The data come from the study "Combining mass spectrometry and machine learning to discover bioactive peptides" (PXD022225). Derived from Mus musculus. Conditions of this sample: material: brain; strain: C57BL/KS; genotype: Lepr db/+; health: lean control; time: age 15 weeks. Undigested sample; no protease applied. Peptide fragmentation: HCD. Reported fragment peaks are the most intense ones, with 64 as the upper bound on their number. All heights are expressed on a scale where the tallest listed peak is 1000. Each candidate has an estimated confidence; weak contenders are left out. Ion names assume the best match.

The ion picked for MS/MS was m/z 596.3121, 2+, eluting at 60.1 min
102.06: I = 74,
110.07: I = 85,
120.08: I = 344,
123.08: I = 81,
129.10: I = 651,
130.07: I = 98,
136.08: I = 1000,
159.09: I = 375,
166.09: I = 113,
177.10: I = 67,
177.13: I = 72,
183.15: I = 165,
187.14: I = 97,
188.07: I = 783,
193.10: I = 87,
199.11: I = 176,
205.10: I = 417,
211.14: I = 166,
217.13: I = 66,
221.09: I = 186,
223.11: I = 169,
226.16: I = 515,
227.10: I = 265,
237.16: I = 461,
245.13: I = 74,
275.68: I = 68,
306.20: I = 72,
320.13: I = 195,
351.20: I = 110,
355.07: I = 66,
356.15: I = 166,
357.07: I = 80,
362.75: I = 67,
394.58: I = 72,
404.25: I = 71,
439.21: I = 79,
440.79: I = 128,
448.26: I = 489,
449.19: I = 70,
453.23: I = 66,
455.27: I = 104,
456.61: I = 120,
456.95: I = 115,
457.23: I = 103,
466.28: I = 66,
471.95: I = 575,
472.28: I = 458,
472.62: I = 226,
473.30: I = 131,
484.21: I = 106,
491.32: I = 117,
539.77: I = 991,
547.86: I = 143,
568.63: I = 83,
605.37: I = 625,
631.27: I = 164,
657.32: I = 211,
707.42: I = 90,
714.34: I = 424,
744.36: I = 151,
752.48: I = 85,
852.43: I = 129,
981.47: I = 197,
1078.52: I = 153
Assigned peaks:
y1 166.09
y2 223.11
y3 351.20
y4 448.26
y7 852.43
y8 981.47
y9 1078.52
y9^2+ 539.77
b2 211.14
b6 744.36
y2-H2O 205.10
a2 183.15
internal-PEE 356.15
internal-PEEQ 484.21
internal-PEEQF 631.27
imm E 102.06
imm F 120.08
Top candidate: LPEEQFPKGF 99%
Formula: C57H82N12O16
Error: +10.5 ppm
Share of listed intensity explained: 29%
Bonds covered: 7 of 9
From protein: Sodium/potassium-transporting ATPase subunit alpha-3 (Atp1a3, Q6PIC6)
Protein positions: 550-559
Organism: Mus musculus